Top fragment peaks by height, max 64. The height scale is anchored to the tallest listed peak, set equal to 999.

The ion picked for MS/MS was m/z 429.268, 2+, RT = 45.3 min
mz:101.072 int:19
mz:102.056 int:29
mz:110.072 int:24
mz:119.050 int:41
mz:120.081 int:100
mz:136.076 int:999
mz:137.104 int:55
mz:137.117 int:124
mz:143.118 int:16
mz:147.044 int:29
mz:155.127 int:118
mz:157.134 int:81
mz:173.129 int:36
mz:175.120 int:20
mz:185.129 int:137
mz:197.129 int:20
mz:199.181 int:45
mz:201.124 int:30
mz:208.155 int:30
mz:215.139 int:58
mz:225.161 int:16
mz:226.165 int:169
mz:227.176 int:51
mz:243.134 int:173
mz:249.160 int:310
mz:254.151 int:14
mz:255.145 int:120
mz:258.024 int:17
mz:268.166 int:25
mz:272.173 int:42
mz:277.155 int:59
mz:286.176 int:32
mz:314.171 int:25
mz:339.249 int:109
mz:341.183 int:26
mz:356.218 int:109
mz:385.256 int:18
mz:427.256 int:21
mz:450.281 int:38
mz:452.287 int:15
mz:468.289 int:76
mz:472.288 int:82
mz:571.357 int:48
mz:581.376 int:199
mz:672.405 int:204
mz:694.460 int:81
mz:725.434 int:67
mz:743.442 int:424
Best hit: YLIEIAK[Label:13C(6)15N(2)]
Estimated confidence: almost certain, 99%
Mods: a heavy SILAC label on K7 | Chemical formula: C35[13C]6H68N6[15N]2O11 | Monoisotopic mass: 856.5150 Da | Cleavages seen: 6 of 6 | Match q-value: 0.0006 | Protein match: IST1 homolog (IST1, P53990) | Residues: 165-171 | Order not shown by the fragments: none
Ions assigned:
* 136.076 = imm(Y)
* 249.160 = a2
* 581.376 = y5
* 243.134 = internal IE
* 226.165 = y2
* 185.129 = internal IA
* 137.117 = y1-H2O
* 155.127 = y1
* 356.218 = internal LIE
* 339.249 = y3
* 157.134 = internal IA-CO
* 694.460 = y6
* 468.289 = y4
* 277.155 = b2
* 215.139 = internal IE-CO
* 227.176 = internal LI
* 199.181 = internal LI-CO
* 450.281 = y4-H2O
* 208.155 = y2-H2O
* 102.056 = imm(E)
* 314.171 = internal EIA
* 427.256 = internal IEIA

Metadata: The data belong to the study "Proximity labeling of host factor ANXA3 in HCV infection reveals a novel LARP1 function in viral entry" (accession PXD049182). Experimental condition: organism: Homo sapiens; hepatitis C virus; strain: Huh7.5; material: cell lysate streptavidin pull-down; extract: biotinylated proteins, streptavidin enrichment, in-gel trypsin digest. Enzymatic digestion was performed using trypsin. The measurements used Q Exactive as the mass spectrometer and HCD for fragmentation.